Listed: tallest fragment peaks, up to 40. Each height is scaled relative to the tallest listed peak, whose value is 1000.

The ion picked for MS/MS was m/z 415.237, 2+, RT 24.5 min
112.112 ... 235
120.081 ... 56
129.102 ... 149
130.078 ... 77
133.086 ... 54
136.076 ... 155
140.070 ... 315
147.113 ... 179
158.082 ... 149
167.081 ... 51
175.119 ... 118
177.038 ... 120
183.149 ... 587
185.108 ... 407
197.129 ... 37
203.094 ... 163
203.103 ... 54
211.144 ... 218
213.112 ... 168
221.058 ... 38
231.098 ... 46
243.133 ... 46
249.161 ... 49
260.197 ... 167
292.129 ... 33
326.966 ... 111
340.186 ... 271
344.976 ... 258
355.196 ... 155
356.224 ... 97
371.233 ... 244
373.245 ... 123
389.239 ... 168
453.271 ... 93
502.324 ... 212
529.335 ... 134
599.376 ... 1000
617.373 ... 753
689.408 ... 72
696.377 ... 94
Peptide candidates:
1. ETPIELK: confident
Chemical formula: C37H64N8O13 | Calculated monoisotopic mass: 828.4593 Da | Share of listed intensity explained: 35% | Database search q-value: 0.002 | Measured neutral mass: 828.459 Da | Order taken from the database: E1-T2
What each peak is: {"129.102": "y1-H2O+", "147.113": "y1+", "203.103": "a2+", "231.098": "b2+", "260.197": "y2+", "340.186": "internal PIE", "371.233": "y3-H2O+", "389.239": "y3+", "453.271": "internal PIEL", "502.324": "y4+", "599.376": "y5+"}

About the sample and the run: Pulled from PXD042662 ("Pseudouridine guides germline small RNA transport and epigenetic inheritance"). The sample material stems from Arabidopsis thaliana. Conditions of this sample: extract: anti-GFP immunoprecipitation. Proteins were proteolysed with trypsin. What were the spectra measured on? Orbitrap Exploris 480.